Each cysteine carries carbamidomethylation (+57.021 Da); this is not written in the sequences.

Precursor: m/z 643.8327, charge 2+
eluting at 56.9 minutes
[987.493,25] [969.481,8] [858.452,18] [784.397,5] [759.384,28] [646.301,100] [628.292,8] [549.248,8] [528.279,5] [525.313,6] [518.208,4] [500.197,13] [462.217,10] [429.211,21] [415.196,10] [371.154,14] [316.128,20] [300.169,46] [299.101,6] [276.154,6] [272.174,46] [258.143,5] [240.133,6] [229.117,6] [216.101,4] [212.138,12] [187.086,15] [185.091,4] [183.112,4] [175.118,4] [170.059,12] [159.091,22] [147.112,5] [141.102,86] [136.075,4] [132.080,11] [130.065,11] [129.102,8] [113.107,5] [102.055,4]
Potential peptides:
* IWEVLPSGEEK (0.99)
Chemical formula: C59H91N13O19
Error: -3.5 ppm
Matched intensity: 69%
Backbone bonds with an ion: 8 of 10
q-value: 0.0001
Source protein: Uncharacterized protein (NITMOv2_3628, A0A0K2GGD6)
Position in protein: 204-214
Species: Nitrospira moscoviensis
Neutral mass: 1285.651 Da
Residues the ladder does not order: I1-W2, G8-E9
Peaks accounted for:
646.301 y6
272.174 a2
300.169 b2
759.384 y7
987.493 y9
159.091 imm. W
429.211 b3
316.128 int(WE)
858.452 y8
371.154 int(PSGE)
500.197 int(PSGEE)
462.217 y4
415.196 int(WEV)
628.292 y6-H2O
129.102 y1-H2O
969.481 y9-H2O
549.248 y5
229.117 int(EV)
276.154 y2
258.143 y2-H2O
147.112 y1
528.279 b4
102.055 imm. E
185.091 int(PS)

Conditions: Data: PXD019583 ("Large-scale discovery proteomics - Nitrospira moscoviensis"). Species of origin: Nitrospira moscoviensis. Conditions of this sample: run type: fraction series; strain: M-1; genome: NZ_CP011801.1; material: cells; medium: NOB mineral salts medium with nitrite; setting: membrane bioreactor, steady state; extract: soluble protein fraction, high pH reversed-phase fractionated; fraction: high pH fraction 4. Peptides were produced with trypsin as the protease. Instrument used: Q Exactive.